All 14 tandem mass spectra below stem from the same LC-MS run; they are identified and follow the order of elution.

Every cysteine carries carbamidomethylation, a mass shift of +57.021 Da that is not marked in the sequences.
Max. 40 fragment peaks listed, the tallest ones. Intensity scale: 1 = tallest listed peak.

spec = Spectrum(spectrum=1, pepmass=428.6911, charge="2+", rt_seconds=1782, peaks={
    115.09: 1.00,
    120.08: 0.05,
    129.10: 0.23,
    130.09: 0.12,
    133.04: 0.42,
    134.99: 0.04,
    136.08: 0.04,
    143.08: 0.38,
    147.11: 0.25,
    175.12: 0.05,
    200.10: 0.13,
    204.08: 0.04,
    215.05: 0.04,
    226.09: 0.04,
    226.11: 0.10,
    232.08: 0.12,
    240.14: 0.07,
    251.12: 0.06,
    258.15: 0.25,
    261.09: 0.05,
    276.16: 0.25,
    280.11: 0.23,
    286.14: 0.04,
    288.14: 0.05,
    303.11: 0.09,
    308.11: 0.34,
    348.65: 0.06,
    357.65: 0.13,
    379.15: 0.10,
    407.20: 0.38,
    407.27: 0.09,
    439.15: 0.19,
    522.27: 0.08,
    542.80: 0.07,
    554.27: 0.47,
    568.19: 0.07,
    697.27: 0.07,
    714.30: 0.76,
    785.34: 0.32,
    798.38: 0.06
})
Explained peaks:
115.09 a2
120.08 imm. F
129.10 y1-H2O
130.09 y1-NH3
133.04 imm. C(cam)
143.08 b2
147.11 y1
204.08 AC-CO internal
232.08 AC internal
258.15 y2-H2O
261.09 ME internal
276.16 y2
280.11 CF-CO internal
303.11 b3
308.11 CF internal
348.65 y5-H2O^2
357.65 y5^2
379.15 ACF internal
407.20 y3
439.15 CFM internal
554.27 y4
568.19 CFME internal
697.27 y5-NH3
714.30 y5
785.34 y6
Ranking:
* AACFMEK 0.99
Chemical formula: C36H57N9O11S2
Bond coverage: 6 of 6
Source protein: Alpha-fetoprotein-like (LOC110089918, A0A6J0V7Y0)
Location: 202-208
Order not fixed by the main ion series: none

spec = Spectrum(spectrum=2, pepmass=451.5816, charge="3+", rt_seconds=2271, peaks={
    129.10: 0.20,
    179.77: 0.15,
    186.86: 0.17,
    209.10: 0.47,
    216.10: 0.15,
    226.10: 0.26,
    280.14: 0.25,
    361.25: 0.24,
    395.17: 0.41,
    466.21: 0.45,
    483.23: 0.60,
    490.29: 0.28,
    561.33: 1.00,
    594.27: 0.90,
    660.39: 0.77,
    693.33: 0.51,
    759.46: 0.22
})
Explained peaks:
129.10 y1-H2O
209.10 b2
280.14 b3
361.25 y3
395.17 b4
466.21 b5
490.29 y4
561.33 y5
594.27 b6
660.39 y6
693.33 b7
759.46 y7
Ranking:
* AHADAQVVAETLK 0.99
Chemical formula: C58H97N17O20
Bond coverage: 9 of 12
Source protein: Annexin (ANXA6, A0A6J0UY67)
Location: 519-531
Order not fixed by the main ion series: A1-H2, T11-K13

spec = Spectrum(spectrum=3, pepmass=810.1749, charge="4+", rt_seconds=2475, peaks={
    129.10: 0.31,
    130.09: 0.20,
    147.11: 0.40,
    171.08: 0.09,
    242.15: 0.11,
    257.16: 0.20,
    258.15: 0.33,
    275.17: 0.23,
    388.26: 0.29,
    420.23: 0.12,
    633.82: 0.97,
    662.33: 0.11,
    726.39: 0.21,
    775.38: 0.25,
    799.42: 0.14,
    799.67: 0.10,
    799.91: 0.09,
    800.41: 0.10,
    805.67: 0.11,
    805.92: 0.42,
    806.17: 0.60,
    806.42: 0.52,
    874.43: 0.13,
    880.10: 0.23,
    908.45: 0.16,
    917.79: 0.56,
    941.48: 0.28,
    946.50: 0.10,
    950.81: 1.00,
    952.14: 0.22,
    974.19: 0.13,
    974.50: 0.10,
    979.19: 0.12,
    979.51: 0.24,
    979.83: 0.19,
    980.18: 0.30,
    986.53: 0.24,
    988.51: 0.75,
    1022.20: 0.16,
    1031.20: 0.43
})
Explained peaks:
129.10 y1-H2O
130.09 y1-NH3
147.11 y1
242.15 LQ internal
257.16 y2-H2O
258.15 y2-NH3
275.17 y2
388.26 y3
420.23 b6^2
633.82 b11^2
662.33 b12^2
775.38 b14^2
805.67 precursor-H2O^4
805.92 precursor-NH3^4
806.17 precursor-NH3^4 13C
806.42 precursor-NH3^4 13C2
880.10 b25^3
917.79 b26^3
950.81 b27^3
986.53 y19^2
988.51 b28^3
1031.20 b29^3
Ranking:
* YRVTYRPASGDGPEQSSTVGGRQTSLVLQK 0.90
Chemical formula: C138H225N43O47
Bond coverage: 9 of 29
Source protein: Collagen alpha-1(XII) chain isoform X1 (COL12A1, A0ABM5GDJ7)
Location: 1787-1816
Order not fixed by the main ion series: Y1-R6, P7-D11, P13-E14, Q15-S25

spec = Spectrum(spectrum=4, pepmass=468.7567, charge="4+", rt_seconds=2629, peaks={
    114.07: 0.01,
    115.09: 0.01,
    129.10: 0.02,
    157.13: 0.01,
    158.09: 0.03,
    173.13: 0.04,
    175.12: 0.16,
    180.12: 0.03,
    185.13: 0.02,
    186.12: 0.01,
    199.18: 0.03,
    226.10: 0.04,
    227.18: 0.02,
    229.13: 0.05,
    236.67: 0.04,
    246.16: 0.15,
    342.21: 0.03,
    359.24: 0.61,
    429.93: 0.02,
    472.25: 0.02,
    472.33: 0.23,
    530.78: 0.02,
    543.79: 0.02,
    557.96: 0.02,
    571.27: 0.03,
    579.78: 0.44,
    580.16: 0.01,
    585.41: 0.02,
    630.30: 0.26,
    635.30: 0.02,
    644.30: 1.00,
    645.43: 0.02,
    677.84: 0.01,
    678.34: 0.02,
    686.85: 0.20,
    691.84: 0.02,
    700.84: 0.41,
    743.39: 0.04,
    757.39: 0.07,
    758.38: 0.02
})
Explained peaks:
157.13 LA-CO internal
158.09 y1-NH3
173.13 a2
175.12 y1
180.12 y3^2
185.13 LA internal
199.18 LI-CO internal
227.18 LI internal
229.13 y2-NH3
236.67 y4^2
246.16 y2
342.21 y3-NH3
359.24 y3
472.25 b4
472.33 y4
557.96 y14^3
579.78 b10^2
585.41 y5
635.30 b11-H2O^2
644.30 b11^2
691.84 b12-H2O^2
700.84 b12^2
757.39 b13^2
758.38 b7
Ranking:
* SIRDASQREDELILAR 0.99
Chemical formula: C77H134N26O28
Bond coverage: 9 of 15
Source protein: Complement C3 (C3, A0ABM5FQH8)
Location: 725-740
Order not fixed by the main ion series: S1-I2, R3-D4, A5-Q7, R8-D10

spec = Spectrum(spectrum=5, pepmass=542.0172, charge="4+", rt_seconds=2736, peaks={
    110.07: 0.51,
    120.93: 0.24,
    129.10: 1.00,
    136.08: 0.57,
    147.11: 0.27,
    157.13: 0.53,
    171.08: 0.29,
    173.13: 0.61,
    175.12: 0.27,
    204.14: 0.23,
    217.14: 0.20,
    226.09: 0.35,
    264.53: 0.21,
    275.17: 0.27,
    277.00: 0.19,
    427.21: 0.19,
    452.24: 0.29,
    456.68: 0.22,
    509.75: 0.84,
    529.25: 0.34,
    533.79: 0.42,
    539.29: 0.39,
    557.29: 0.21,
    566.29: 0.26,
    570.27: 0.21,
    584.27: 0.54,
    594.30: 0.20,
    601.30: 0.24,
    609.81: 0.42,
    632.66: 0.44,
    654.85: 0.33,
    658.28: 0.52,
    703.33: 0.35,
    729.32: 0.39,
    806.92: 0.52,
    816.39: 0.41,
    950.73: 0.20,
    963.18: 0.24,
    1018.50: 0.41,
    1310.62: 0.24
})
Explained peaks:
110.07 imm. H
129.10 y1-H2O
136.08 imm. Y
147.11 y1
204.14 y2
217.14 a2
275.17 y3
452.24 y9^2
509.75 y10^2
539.29 y5
557.29 y11-H2O^2
566.29 y11^2
601.30 y12-NH3^2
609.81 y12^2
816.39 b8
1018.50 y10
Ranking:
* IMKGEADAMSLDGGHIYTAGK 0.90
Chemical formula: C92H149N25O31S2
Bond coverage: 9 of 20
Source protein: Serotransferrin (TF, A0A6J0T3Z2)
Location: 393-413
Order not fixed by the main ion series: I1-A8, G13-I16, Y17-T18

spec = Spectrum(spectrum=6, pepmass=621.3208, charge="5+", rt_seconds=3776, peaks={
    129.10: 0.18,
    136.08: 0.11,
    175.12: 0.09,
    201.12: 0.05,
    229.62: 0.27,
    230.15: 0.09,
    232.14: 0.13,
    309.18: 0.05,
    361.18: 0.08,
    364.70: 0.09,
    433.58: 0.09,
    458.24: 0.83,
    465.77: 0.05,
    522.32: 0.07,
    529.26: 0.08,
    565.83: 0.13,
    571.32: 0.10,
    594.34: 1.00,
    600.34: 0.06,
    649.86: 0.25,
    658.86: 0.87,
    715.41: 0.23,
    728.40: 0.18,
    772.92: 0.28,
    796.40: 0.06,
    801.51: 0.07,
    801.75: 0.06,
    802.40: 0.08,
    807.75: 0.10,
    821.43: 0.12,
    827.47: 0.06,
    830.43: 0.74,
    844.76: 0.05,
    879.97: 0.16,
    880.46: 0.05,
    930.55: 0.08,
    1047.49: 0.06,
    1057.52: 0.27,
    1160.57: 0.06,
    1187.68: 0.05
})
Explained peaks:
136.08 imm. Y
175.12 y1
229.62 y4^2
232.14 y2
361.18 y3
458.24 y4
571.32 y5
844.76 b23^3
880.46 b16^2
1047.49 b10
1160.57 b11
Ranking:
* YGTDHTSATLIVKDEKSLVEESQLPEGR 0.90
Chemical formula: C133H216N36O49
Bond coverage: 8 of 27
Source protein: Titin (TTN, A0ABM5EUM0)
Location: 1730-1757
Order not fixed by the main ion series: Y1-L10, V12-K16, S17-Q23

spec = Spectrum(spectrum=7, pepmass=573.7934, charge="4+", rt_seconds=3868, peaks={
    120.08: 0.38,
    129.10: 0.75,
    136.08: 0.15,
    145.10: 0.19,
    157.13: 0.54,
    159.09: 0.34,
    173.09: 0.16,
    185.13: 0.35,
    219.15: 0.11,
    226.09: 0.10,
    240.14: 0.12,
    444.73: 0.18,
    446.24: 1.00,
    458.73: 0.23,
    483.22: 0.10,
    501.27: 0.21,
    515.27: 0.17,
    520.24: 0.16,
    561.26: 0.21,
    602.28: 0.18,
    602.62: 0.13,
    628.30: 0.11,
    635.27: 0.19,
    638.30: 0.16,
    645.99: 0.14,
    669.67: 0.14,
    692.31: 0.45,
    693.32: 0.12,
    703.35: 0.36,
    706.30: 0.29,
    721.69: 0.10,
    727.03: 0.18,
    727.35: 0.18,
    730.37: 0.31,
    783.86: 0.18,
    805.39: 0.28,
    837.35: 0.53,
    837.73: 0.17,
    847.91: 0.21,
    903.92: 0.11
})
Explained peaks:
157.13 a2
185.13 b2
483.22 y8^2
520.24 y4
635.27 y5
645.99 y16^3
669.67 y17^3
703.35 y18^3
706.30 y6
727.03 y19^3
783.86 y13^2
837.35 y7
847.91 y14^2
Ranking:
* LATALQKLEETEKMADESER 0.99
Chemical formula: C95H162N26O37S
Bond coverage: 11 of 19
Source protein: Tropomyosin beta chain isoform X1 (TPM2, A0ABM5FUY5)
Location: 106-125
Order not fixed by the main ion series: L5-Q6, L8-E12, E17-R20

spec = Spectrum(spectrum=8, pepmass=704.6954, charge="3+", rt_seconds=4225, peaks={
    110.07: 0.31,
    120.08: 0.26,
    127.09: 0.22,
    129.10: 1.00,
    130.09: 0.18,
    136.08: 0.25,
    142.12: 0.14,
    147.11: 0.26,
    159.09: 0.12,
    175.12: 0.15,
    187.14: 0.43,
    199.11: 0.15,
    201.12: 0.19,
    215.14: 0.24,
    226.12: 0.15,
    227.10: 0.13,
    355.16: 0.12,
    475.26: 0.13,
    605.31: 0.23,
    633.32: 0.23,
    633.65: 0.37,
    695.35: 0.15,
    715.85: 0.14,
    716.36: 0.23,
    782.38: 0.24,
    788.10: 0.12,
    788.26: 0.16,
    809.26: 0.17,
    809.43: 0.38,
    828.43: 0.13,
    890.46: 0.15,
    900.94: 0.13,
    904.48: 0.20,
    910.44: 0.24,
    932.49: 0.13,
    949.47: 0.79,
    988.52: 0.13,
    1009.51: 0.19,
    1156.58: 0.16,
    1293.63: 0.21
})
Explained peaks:
110.07 imm. H
120.08 imm. F
175.12 y1
187.14 a2
199.11 TP internal
215.14 b2
227.10 PE internal
355.16 PEQ internal
605.31 PEQLH internal
633.32 y16^3
633.65 y16^3 13C
695.35 y6
715.85 y12^2
782.38 y7
900.94 y15^2
910.44 y8
949.47 y16^2
1009.51 y9
1156.58 y10
Ranking:
* ITPEQLHHFVQSNFTSAR 0.99
Chemical formula: C94H142N28O28
Bond coverage: 9 of 17
Source protein: Cytochrome b-c1 complex subunit 2, mitochondrial (UQCRC2, A0A6J0U360)
Location: 204-221
Order not fixed by the main ion series: I1-T2, E4-L6, N13-A17

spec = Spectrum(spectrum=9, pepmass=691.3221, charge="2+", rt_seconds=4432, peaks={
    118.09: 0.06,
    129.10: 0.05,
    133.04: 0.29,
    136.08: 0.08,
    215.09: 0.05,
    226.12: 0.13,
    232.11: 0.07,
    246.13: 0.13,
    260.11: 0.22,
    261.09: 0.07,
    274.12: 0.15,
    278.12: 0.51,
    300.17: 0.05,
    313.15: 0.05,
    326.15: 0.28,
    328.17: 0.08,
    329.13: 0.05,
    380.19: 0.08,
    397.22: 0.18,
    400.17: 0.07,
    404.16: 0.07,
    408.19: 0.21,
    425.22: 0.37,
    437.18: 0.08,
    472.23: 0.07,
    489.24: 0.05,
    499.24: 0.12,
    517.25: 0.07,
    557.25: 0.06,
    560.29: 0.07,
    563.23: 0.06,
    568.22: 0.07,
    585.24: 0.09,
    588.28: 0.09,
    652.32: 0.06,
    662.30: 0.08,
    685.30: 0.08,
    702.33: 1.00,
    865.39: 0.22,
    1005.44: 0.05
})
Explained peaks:
118.09 y1
133.04 imm. C(cam)
136.08 imm. Y
226.12 b3-H2O
246.13 CL-CO internal
260.11 y2-H2O
274.12 CL internal
278.12 y2
326.15 PGGN internal
404.16 b4
425.22 PGGNV internal
437.18 CLY internal
499.24 b5-H2O
517.25 b5
585.24 PGGNVC internal
662.30 b6-H2O
685.30 y7-NH3
702.33 y7
865.39 y8
Ranking:
* GSVCLYPGGNVCV 0.99
Chemical formula: C58H92N16O19S2
Bond coverage: 5 of 12
Source protein: Uncharacterized protein (LOC140702845, A0ABM5F4W3)
Location: 191-203
Order not fixed by the main ion series: G1-C4, P7-V11

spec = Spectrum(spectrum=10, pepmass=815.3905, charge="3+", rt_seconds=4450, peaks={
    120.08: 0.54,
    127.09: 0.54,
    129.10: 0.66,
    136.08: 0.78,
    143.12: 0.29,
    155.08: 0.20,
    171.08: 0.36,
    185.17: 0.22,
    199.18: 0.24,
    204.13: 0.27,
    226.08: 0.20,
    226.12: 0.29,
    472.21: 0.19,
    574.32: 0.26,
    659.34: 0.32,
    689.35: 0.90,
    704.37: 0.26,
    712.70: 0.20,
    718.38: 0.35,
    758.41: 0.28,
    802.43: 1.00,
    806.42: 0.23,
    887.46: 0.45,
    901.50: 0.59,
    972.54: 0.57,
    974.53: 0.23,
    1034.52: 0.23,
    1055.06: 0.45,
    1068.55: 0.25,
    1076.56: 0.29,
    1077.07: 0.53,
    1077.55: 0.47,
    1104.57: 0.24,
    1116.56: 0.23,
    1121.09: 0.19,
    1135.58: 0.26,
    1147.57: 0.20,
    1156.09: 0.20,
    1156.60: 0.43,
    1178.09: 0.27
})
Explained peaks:
120.08 imm. F
129.10 y1-H2O
136.08 imm. Y
199.18 a2
204.13 y2
659.34 y6
758.41 y7
887.46 y8
1034.52 y9
1135.58 y10
Ranking:
* ILDSESEDSGLYTFEVQNNVGK 0.90
Chemical formula: C105H162N26O41
Bond coverage: 6 of 21
Source protein: Titin (TTN, A0ABM5EUM0)
Location: 6956-6977
Order not fixed by the main ion series: I1-Y12, Q17-V20, G21-K22

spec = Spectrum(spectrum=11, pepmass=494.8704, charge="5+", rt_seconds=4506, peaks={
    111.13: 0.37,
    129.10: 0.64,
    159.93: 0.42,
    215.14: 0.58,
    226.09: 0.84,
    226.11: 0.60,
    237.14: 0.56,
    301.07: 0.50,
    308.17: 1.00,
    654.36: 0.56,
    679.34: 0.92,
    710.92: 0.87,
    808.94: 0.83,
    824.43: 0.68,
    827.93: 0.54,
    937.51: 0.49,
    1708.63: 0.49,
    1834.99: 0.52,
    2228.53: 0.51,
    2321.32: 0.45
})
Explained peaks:
237.14 b2
308.17 b3
654.36 y10^2
679.34 b6
710.92 y11^2
824.43 y6
937.51 y7
Ranking:
* VHALEEANGELELKIKEWYAK 0.90
Chemical formula: C113H176N28O34
Bond coverage: 7 of 20
Source protein: IF rod domain-containing protein (LOC110074871, A0ABM5GM12)
Location: 633-653
Order not fixed by the main ion series: V1-H2, L4-E6, A7-E10, E12-K14, K16-K21

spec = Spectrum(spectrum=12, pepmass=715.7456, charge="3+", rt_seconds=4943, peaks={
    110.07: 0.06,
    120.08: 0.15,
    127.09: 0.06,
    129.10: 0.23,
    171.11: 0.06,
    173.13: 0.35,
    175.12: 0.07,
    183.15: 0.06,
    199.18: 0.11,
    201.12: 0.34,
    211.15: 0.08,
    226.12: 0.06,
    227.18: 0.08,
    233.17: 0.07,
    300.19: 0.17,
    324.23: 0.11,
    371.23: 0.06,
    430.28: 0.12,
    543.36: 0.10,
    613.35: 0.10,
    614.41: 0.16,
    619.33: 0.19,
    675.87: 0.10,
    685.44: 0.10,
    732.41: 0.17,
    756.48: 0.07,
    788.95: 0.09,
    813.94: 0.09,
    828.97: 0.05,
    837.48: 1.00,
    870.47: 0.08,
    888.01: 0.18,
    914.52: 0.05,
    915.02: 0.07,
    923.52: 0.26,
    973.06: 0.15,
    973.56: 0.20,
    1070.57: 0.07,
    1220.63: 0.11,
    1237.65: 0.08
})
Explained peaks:
120.08 imm. F
171.11 VA internal
173.13 a2
175.12 y1
183.15 PI-CO internal
199.18 IL-CO internal
201.12 b2
211.15 PI internal
227.18 IL internal
300.19 b3
324.23 PIL internal
371.23 b4
613.35 y5
619.33 y10^2
675.87 y11^2
732.41 y12^2
788.95 y13^2
828.97 y14-NH3^2
837.48 y14^2
888.01 y15^2
914.52 y16-H2O^2
915.02 y16-NH3^2
923.52 y16^2
973.06 y17^2
973.56 y17^2 13C
1220.63 y10-NH3
1237.65 y10
Ranking:
* SIVATPILIPENQRPPFPR 0.99
Chemical formula: C99H161N27O26
Bond coverage: 10 of 18
Source protein: Cadherin-13 (CDH13, A0A6J0UAB1)
Location: 140-158
Order not fixed by the main ion series: S1-I2, P10-R14, P15-P18

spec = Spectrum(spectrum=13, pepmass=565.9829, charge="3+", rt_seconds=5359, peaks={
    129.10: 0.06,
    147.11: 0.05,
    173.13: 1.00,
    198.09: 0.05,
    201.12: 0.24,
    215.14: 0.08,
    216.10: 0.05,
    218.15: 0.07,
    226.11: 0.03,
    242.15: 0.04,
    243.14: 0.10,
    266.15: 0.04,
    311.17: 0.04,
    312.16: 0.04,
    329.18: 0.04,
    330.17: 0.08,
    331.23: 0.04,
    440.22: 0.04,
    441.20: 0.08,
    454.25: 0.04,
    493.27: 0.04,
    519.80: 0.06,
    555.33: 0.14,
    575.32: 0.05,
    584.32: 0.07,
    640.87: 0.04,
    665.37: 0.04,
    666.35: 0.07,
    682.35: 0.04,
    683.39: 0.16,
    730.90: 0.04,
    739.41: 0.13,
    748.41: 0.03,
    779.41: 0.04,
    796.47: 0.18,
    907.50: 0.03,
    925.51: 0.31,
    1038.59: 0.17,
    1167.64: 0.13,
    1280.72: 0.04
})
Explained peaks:
129.10 y1-H2O
147.11 y1
173.13 a2
198.09 QS-H2O internal
201.12 b2
215.14 LE-CO internal
216.10 QS internal
218.15 y2
242.15 LQ internal
243.14 LE internal
311.17 b3-H2O
312.16 b3-NH3
329.18 b3
330.17 SLE internal
331.23 y3
454.25 y8-H2O^2
519.80 y9^2
555.33 y5
575.32 y10-H2O^2
584.32 y10^2
640.87 y11^2
665.37 y6-H2O
666.35 y6-NH3
683.39 y6
739.41 y13-H2O^2
748.41 y13^2
796.47 y7
907.50 y8-H2O
925.51 y8
1038.59 y9
1167.64 y10
1280.72 y11
Ranking:
* SLQSLEIELQSHLAK 0.99
Chemical formula: C74H126N20O25
Bond coverage: 12 of 14
Source protein: Keratin, type I cytoskeletal 12-like (LOC110074904, A0A6J0T2X2)
Location: 357-371
Order not fixed by the main ion series: S1-L2, S11-H12

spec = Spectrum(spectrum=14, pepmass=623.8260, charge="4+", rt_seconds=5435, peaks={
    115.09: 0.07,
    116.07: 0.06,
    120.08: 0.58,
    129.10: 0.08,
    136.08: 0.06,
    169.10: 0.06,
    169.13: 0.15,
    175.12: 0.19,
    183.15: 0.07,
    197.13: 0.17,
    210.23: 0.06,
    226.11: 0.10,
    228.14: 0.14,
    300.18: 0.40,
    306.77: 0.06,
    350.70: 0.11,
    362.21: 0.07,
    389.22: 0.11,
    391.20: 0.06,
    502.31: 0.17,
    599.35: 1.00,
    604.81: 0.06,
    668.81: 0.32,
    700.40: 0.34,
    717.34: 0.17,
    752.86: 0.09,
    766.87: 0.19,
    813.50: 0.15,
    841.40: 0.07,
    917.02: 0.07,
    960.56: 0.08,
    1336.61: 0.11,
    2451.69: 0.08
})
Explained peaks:
120.08 imm. F
136.08 imm. Y
169.10 AP internal
169.13 PV-CO internal
175.12 y1
197.13 PV internal
228.14 b2
300.18 y5^2
350.70 y6^2
362.21 FIT internal
389.22 y3
391.20 b3
502.31 y4
599.35 y5
668.81 b11^2
700.40 y6
717.34 b12^2
766.87 b13^2
813.50 y7
960.56 y8
1336.61 b11
Ranking:
* LNYKEHDFSMAPVFITPLVDR 0.99
Chemical formula: C115H174N28O32S
Bond coverage: 11 of 20
Source protein: Myosin-binding protein C, fast-type isoform X1 (MYBPC2, A0A6J0UT60)
Location: 1039-1059
Order not fixed by the main ion series: L1-N2, K4-A11, V19-D20

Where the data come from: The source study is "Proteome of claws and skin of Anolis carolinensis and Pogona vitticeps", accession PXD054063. Species in the dataset: Anolis carolinensis and Pogona vitticeps. The sample: material: back skin. Digested with trypsin. Note that the data were acquired on Orbitrap Exploris 480 with HCD fragmentation.